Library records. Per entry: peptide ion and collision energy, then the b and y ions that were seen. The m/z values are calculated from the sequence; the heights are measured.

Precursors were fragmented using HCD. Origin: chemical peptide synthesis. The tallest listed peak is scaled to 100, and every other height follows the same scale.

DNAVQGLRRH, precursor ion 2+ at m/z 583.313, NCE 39
1010.5490 : 3 "b9" | 854.4479 : 10 "b8" |
766.4431 : 5 "y6" | 638.3845 : 3 "y5" |
525.7994 : 49 "y9++" | 505.7781 : 12 "b9++" |
468.7780 : 3 "y8++" | 433.2594 : 2 "y7++" |
400.1827 : 11 "b4" | 383.7252 : 2 "y6++" |
312.1779 : 9 "y2" | 301.1143 : 97 "b3" |
230.0771 : 100 "b2" | 156.0768 : 18 "y1"

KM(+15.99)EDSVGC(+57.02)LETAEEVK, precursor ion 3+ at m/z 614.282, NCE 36
1135.5299 : 8 "y10" | 1078.5085 : 5 "y9" |
1036.4438 : 2 "b9" | 923.3597 : 42 "b8" |
918.4778 : 41 "y8" | 805.3938 : 91 "y7" |
763.3291 : 40 "b7" | 706.3076 : 54 "b6" |
676.3512 : 100 "y6" | 607.2392 : 66 "b5" |
575.3035 : 48 "y5" | 520.2072 : 14 "b4" |
504.2664 : 30 "y4" | 462.1835 : 2 "b8++" |
405.1802 : 5 "b3" | 382.1682 : 7 "b7++" |
375.2238 : 18 "y3" | 353.6574 : 2 "b6++" |
304.1232 : 3 "b5++" | 276.1376 : 3 "b2" |
246.1812 : 42 "y2" | 147.1128 : 32 "y1"

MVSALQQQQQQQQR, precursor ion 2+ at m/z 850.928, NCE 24
1526.7380 : 6 "b13" | 1470.7407 : 18 "y12" |
1398.6794 : 10 "b12" | 1383.7087 : 10 "y11" |
1312.6716 : 34 "y10" | 1270.6208 : 12 "b11" |
1199.5875 : 100 "y9" | 1142.5623 : 17 "b10" |
1071.5291 : 98 "y8" | 1014.5037 : 19 "b9" |
943.4704 : 77 "y7" | 886.4451 : 23 "b8" |
815.4119 : 63 "y6" | 785.4083 : 6 "y13++" |
758.3865 : 26 "b7" | 735.8740 : 65 "y12++" |
692.3580 : 20 "y11++" | 687.3533 : 58 "y5" |
656.8395 : 30 "y10++" | 630.3279 : 32 "b6" |
600.2974 : 19 "y9++" | 559.2947 : 55 "y4" |
502.2694 : 37 "b5" | 431.2361 : 57 "y3" |
389.1853 : 34 "b4" | 318.1482 : 12 "b3" |
303.1775 : 34 "y2" | 231.1162 : 22 "b2" |
175.1190 : 30 "y1"

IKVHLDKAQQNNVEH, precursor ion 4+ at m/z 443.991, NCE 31
766.3842 : 6 "y13++" | 740.3322 : 4 "y6" |
716.8500 : 17 "y12++" | 706.4246 : 4 "b6" |
695.3835 : 10 "b12++" | 648.3206 : 25 "y11++" |
638.3621 : 4 "b11++" | 612.2736 : 9 "y5" |
591.7785 : 11 "y10++" | 581.3406 : 4 "b10++" |
553.9569 : 62 "y14+++" | 534.2651 : 4 "y9++" |
511.2586 : 19 "y13+++" | 498.2307 : 17 "y4" |
478.3136 : 12 "b4" | 478.2358 : 33 "y12+++" |
463.9247 : 4 "b12+++" | 384.1878 : 13 "y3" |
296.2025 : 2 "b5++" | 285.1194 : 20 "y2" |
242.1863 : 6 "b2" | 239.6604 : 3 "b4++" |
156.0768 : 100 "y1"

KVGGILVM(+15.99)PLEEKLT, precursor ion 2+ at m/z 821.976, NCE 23
1415.7814 : 2 "y13" | 1282.7075 : 7 "b12" |
1188.6544 : 3 "y10" | 1153.6649 : 8 "b11" |
1075.5704 : 2 "y9" | 1024.6223 : 4 "b10" |
976.5020 : 6 "y8" | 829.4666 : 11 "y7" |
814.4855 : 16 "b8" | 762.4469 : 100 "b14++" |
757.9286 : 3 "y14++" | 705.9049 : 20 "b13++" |
667.4501 : 12 "b7" | 641.8574 : 2 "b12++" |
619.3297 : 3 "y5" | 568.3817 : 4 "b6" |
490.2871 : 7 "y4" | 455.2976 : 8 "b5" |
361.2445 : 6 "y3" | 285.1921 : 1 "b3" |
233.1496 : 4 "y2" | 228.1707 : 3 "b2" |
120.0655 : 2 "y1"

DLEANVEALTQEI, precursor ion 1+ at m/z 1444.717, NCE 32
1056.5208 : 9 "b10" | 955.4731 : 14 "b9" |
842.3890 : 48 "b8" | 771.3519 : 38 "b7" |
642.3093 : 100 "b6" | 603.3348 : 5 "y5" |
543.2409 : 44 "b5" | 490.2508 : 7 "y4" |
429.1980 : 40 "b4" | 389.2031 : 8 "y3" |
358.1609 : 43 "b3" | 229.1183 : 36 "b2" |
132.1019 : 7 "y1"

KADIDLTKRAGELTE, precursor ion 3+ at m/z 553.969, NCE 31
1004.5371 : 2 "y9" | 903.4894 : 2 "y8" |
775.3945 : 5 "y7" | 766.4017 : 41 "y14++" |
757.4091 : 60 "b7" | 756.9227 : 58 "b14++" |
730.8832 : 16 "y13++" | 706.3988 : 100 "b13++" |
673.3698 : 7 "y12++" | 656.3614 : 7 "b6" |
649.8568 : 47 "b12++" | 616.8277 : 2 "y11++" |
585.3355 : 5 "b11++" | 559.3142 : 16 "y10++" |
556.8248 : 1 "b10++" | 543.2773 : 22 "b5" |
521.3062 : 4 "b9++" | 502.7722 : 2 "y9++" |
452.2484 : 2 "y8++" | 428.2504 : 5 "b4" |
379.2082 : 1 "b7++" | 362.1922 : 2 "y3" |
315.1663 : 10 "b3" | 249.1081 : 78 "y2" |
200.1394 : 4 "b2" | 148.0604 : 91 "y1"

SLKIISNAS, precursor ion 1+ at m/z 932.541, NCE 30
845.5091 : 3 "y8" | 827.4985 : 13 "b8" |
756.4614 : 4 "b7" | 732.4250 : 7 "y7" |
642.4185 : 10 "b6" | 555.3865 : 37 "b5" |
491.2460 : 4 "y5" | 442.3024 : 100 "b4" |
378.1619 : 2 "y4" | 329.2183 : 23 "b3" |
201.1234 : 4 "b2"

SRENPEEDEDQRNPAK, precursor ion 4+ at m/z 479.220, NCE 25
714.3235 : 5 "y12++" | 713.3213 : 3 "b6" |
665.7971 : 11 "y11++" | 601.2758 : 100 "y10++" |
566.2434 : 2 "b14+++" | 536.7545 : 24 "y9++" |
487.2259 : 73 "b4" | 479.2411 : 13 "y8++" |
476.5514 : 49 "y12+++" | 421.6856 : 2 "b7++" |
414.7198 : 2 "y7++" | 373.1830 : 3 "b3" |
357.2063 : 17 "y6++" | 357.1643 : 10 "b6++" |
315.2027 : 2 "y3" | 292.6430 : 7 "b5++" |
244.1404 : 2 "b2" | 244.1166 : 2 "b4++" |
147.1128 : 3 "y1"